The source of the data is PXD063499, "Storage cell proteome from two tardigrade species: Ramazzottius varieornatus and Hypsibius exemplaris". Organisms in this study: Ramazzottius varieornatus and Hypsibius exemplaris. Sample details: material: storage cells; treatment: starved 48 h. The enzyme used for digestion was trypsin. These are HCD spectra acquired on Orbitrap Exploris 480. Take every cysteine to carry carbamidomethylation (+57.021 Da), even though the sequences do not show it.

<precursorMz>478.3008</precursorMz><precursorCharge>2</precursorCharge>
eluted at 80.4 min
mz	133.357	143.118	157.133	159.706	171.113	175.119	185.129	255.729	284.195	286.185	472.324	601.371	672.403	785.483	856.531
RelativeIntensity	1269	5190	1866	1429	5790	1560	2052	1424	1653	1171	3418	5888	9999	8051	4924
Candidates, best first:
  VALAELALR, firm
Modifications: none | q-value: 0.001 | From protein: ATP-binding cassette sub-family F member 1 (BV898_15815, A0A9X6NDV3) | Location: 548-556
Identified fragments: y6 = 672.403, y7 = 785.483, y5 = 601.371, b2 = 171.113, a2 = 143.118, y8 = 856.531, y4 = 472.324, int AL = 185.129, int AL-28 = 157.133, b3 = 284.195, y1 = 175.119